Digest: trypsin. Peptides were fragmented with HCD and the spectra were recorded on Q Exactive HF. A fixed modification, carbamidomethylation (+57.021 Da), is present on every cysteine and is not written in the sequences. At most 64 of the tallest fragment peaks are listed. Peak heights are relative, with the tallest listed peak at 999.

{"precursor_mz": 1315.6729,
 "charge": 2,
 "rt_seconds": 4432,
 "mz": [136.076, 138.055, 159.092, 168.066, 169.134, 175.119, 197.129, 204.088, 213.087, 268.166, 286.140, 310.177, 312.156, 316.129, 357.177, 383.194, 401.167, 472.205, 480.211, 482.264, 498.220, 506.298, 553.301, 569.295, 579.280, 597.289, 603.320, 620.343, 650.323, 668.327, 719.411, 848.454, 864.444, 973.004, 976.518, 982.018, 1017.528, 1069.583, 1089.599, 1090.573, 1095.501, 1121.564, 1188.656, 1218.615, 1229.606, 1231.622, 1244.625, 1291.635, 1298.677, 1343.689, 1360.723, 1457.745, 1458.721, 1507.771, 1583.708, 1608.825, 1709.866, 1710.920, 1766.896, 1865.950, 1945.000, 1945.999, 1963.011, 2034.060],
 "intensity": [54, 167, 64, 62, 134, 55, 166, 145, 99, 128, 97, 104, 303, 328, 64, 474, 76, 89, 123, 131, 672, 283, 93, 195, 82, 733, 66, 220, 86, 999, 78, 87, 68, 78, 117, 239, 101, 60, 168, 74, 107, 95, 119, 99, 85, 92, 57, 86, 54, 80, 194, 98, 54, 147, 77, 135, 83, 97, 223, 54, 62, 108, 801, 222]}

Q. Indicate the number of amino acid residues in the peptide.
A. Residue count: 25.

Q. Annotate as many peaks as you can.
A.
b7 668.327
y18 1963.011
b6 597.289
b5 498.220
b4 383.194
b3 312.156
y4 506.298
y18^2+ 982.018
y16 1766.896
y19 2034.060
y5 620.343
a6 569.295
y12 1360.723
y9 1089.599
internal PV 197.129
y13 1507.771
y14 1608.825
internal PV-CO 169.134
internal PVADV 482.264
internal PVA 268.166
b5-H2O 480.211
y10 1188.656
y8 976.518
y18-NH3 1945.999
y2 310.177
y19^2+ 1017.528
b2 213.087
internal VAD 286.140
internal PVADVA 553.301
y7 848.454
b7-H2O 650.323
y15 1709.866
b6-H2O 579.280
y12-NH3 1343.689
y6 719.411
y18-H2O^2+ 973.004
b9 864.444
y5-NH3 603.320
internal QEV 357.177
y18-H2O 1945.000
imm. Y 136.076
y17 1865.950

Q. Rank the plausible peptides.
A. DPVADVAPVGTTFGDVLQEVNPVYK (99%)

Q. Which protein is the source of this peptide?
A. Neutral ceramidase (asah2, Q5W7F1), residues 604 to 628.

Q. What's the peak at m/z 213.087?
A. Identity of m/z 213.087: b2 - the first 2 residues (DP), charge 1+.

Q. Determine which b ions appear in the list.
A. b2, b3, b4, b5, b6, b7 and b9.